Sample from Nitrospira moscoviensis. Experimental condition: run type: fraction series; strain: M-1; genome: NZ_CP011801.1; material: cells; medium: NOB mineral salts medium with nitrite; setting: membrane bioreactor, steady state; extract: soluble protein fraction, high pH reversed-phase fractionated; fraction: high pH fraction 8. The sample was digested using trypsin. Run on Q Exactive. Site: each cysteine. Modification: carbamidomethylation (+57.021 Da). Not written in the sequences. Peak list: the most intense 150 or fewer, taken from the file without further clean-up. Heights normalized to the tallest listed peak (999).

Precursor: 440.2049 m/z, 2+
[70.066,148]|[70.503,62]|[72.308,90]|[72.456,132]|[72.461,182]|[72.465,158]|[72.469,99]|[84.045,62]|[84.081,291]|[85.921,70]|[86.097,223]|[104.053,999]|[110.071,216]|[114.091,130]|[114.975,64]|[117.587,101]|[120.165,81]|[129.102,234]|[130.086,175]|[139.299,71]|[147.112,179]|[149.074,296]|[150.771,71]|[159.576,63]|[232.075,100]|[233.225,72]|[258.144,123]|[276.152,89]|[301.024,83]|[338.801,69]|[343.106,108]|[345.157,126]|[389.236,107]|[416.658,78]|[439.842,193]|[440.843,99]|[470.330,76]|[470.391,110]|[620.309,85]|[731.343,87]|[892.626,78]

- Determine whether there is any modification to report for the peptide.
  The answer is no.

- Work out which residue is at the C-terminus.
  K, that is, lysine.

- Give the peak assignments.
  147.11 -> y1, 276.15 -> y2, 389.24 -> y3, 620.31 -> y5, 129.10 -> y1-H2O, 130.09 -> y1-NH3, 258.14 -> y2-H2O, 731.34 -> y6-NH3, 345.16 -> internal CAL, 84.05 -> immonium E-H2O, 84.08 -> immonium K-NH3, 86.10 -> immonium L/I, 104.05 -> immonium M

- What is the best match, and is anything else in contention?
  - MQCALEK (confidence 98%)

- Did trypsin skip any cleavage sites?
  Zero.

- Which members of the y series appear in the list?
  y1, y2, y3 and y5.

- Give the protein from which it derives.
  D-3-phosphoglycerate dehydrogenase (serA, A0A0K2GHQ9), residues 487 to 493.